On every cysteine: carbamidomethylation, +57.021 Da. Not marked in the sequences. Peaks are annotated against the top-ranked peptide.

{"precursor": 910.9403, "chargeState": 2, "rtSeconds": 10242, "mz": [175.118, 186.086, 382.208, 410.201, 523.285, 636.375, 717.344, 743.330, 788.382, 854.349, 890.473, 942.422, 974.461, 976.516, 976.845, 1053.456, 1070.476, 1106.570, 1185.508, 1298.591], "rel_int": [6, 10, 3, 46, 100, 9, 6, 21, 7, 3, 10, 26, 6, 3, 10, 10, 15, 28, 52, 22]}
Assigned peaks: y7+ at 743.330 | y9+ at 942.422 | y10+ at 1070.476 | y11+ at 1185.508 | y12+ at 1298.591 | b4+ at 410.201 | b5+ at 523.285 | b6+ at 636.375 | y10-NH3+ at 1053.456 | a4+ at 382.208 | int. AN at 186.086
Plausible peptides: {"(pyro)-QLANLLDQAQGSDEHAK": "highly likely"}
Modified residues: cyclisation to pyroglutamate on the N-terminus | Calculated mass: 1819.8701 Da | Precursor error: -2.2 ppm | Organism: Pseudomonas putida | Stretches of unproven order: Q1-N4, A9-Q10, G11-K17

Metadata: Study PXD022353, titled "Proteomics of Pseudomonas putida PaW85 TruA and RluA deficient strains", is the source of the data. The origin of the sample is Pseudomonas putida KT2440. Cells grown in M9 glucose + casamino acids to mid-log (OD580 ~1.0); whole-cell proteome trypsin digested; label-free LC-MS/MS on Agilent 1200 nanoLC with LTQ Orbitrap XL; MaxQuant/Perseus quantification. Sample details: strain: PaW85 (KT2440 isogenic); material: whole cells; genotype: rluA deletion; medium: M9 glucose + casamino acids; time: mid-log phase. The digest was prepared with trypsin. Analysis was carried out on LTQ Orbitrap XL.